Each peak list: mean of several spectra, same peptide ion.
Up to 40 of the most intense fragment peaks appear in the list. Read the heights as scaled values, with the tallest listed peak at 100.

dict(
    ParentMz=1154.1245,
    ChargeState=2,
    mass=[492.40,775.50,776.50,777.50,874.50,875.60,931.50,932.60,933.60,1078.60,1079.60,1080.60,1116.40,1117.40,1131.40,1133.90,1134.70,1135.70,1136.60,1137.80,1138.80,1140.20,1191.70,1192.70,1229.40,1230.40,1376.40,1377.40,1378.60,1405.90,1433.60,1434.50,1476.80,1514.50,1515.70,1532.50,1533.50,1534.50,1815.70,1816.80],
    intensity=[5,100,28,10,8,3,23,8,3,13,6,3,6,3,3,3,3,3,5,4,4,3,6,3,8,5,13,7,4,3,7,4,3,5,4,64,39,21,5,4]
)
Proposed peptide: DLFKDLVADVIFGVPSVMVSR (0.90)
Formula: C106H171N25O30S
Calculated monoisotopic mass: 2306.2344 Da
Backbone bonds with an ion: 7 of 20
Residues the ladder does not order: D1-V7, A8-V10, P15-V17, M18-R21
What each peak is:
492.40,y_4
775.50,y_7
776.50,y_7 iso1
874.50,y_8
875.60,y_8 iso1
931.50,y_9
932.60,y_9 iso1
1078.60,y_10
1079.60,y_10 iso1
1116.40,b_10
1117.40,b_10 iso1
1191.70,y_11
1192.70,y_11 iso1
1229.40,b_11
1230.40,b_11 iso1
1376.40,b_12
1377.40,b_12 iso1
1433.60,b_13
1434.50,b_13 iso1
1476.80,y_14
1532.50,b_14
1533.50,b_14 iso1

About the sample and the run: Species: Rattus norvegicus. Precursors were fragmented using CID. Fragments were measured at unit resolution, so match them within 0.5 m/z.